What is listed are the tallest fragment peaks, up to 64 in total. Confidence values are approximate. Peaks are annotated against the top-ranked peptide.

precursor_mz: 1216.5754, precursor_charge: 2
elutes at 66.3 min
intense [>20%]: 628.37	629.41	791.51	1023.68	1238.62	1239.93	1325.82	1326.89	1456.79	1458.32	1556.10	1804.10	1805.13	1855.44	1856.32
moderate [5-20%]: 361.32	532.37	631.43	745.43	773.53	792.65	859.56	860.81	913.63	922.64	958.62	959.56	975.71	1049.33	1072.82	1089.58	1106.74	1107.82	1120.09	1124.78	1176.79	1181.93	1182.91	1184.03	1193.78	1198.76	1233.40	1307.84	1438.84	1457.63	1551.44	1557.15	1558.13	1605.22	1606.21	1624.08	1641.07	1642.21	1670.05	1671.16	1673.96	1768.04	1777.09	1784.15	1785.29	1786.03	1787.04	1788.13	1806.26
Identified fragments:
361.32	y3 +ADR
628.37	y6 +PGI
791.51	y7 +Y
922.64	y8 +M
1023.68	y9 +T
1124.78	y10 +T
1181.93	y11 +G
1238.62	y12 +G
1325.82	y13 +S
1456.79	y14 +M
1556.10	y15 +V
1670.05	y16 +N
1784.15	y17 +N
1805.13	b16
773.53	y7-18
1106.74	y10-18
1307.84	y13-18
1438.84	y14-18
631.43	b5-18
745.43	b6-18
859.56	b7-18
860.81	b7-17
958.62	b8-18
1089.58	b9-18
1176.79	b10-18
1624.08	b15-18
1777.09	a16
629.41	y6 iso1
792.65	y7 iso1
1326.89	y13 iso1
1457.63	y14 iso1
1557.15	y15 iso1
1671.16	y16 iso1
1785.29	y17 iso1
1806.26	b16 iso1
Suggested sequence: K[Carboxymethyl]DLYANNVMSGGTTMYPGIADR (prob. 35%)

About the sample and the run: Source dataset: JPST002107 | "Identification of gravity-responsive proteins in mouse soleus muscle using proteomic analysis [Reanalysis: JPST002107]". Sample organism: Mus musculus. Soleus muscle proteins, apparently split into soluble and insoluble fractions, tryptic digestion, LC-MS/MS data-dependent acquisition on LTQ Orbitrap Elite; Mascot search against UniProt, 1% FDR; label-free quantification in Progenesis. Digest: trypsin. Instrument = LTQ Orbitrap Elite; fragmentation = CID. MS2 resolution: low (0.5 m/z tolerance).